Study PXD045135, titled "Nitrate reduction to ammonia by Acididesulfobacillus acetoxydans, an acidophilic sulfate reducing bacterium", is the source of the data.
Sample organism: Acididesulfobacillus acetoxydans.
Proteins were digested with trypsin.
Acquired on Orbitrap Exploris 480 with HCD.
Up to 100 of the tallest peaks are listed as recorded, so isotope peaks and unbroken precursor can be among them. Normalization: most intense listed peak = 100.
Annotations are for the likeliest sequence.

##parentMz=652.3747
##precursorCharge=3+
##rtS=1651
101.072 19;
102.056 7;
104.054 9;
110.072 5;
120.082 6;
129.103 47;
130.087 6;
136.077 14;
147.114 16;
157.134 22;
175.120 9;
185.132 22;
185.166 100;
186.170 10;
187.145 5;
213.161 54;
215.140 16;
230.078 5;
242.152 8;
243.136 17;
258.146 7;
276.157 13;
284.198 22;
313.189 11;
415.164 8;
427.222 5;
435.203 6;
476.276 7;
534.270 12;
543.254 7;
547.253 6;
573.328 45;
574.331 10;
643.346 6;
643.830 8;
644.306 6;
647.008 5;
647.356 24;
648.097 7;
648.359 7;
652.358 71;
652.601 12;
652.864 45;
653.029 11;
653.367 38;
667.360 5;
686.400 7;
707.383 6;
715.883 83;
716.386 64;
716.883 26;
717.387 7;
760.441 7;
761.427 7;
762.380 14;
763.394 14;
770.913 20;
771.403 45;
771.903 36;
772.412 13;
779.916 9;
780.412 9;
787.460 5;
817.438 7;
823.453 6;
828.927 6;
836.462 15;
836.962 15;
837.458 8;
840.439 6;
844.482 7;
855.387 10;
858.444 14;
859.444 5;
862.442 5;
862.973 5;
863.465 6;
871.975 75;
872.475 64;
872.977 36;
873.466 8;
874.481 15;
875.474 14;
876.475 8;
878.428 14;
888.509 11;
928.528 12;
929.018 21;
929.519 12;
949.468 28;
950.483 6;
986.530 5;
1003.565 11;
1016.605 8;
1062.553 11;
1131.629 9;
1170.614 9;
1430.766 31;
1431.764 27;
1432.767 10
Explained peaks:
  147.114 y1 +K
  276.157 y2 +E
  476.276 y4 +SI
  573.328 y5 +P
  787.460 y7 +TL
  888.509 y8 +T
  1016.605 y9 +K
  1131.629 y10 +D
  667.360 y11(2+) +W[Oxidation]
  1430.766 y12 +P
  715.883 y12(2+)
  779.916 y13(2+) +Q
  836.462 y14(2+) +I
  871.975 y15(2+) +A
  928.528 y16(2+) +L
  213.161 b2 +VL
  284.198 b3 +A
  129.103 y1-18
  130.087 y1-17
  258.146 y2-18
  770.913 y13-18(2+)
  771.403 y13-17(2+)
  862.973 y15-18(2+)
  863.465 y15-17(2+)
  185.166 a2
  157.134 internal LA-28
  185.132 internal LA
  187.145 internal TL-28
  215.140 internal TL
  242.152 internal IQ
  243.136 internal IE
  313.189 internal AIQ
  415.164 internal PW[Oxidation]D
  427.222 internal PSIE
  547.253 internal W[Oxidation]DKT
  644.306 internal PW[Oxidation]DKT
  101.072 Q immonium
  102.056 E immonium
  186.170 a2 iso1
  574.331 y5 iso1
  716.386 y12(2+) iso1
  716.883 y12(2+) iso2
  717.387 y12(2+) iso3
  771.903 y13-17(2+) iso1
  780.412 y13(2+) iso1
  836.962 y14(2+) iso1
  837.458 y14(2+) iso2
  872.475 y15(2+) iso1
  872.977 y15(2+) iso2
  1431.764 y12 iso1
  1432.767 y12 iso2
ID: VLAIQPW[Oxidation]DKTTLPSIEK
Probability correct: 90%
Not ruled out: nothing close
Elemental formula: C90H147N21O27
Calculated monoisotopic mass: 1954.0775 Da
Mass error: +12.6 ppm
Source protein: Ribosome-recycling factor (frr, A0A8S0WHA8)
Location: 64-80
Neutral mass: 1954.102 Da
Order not shown by the fragments: T11-L12, S14-I15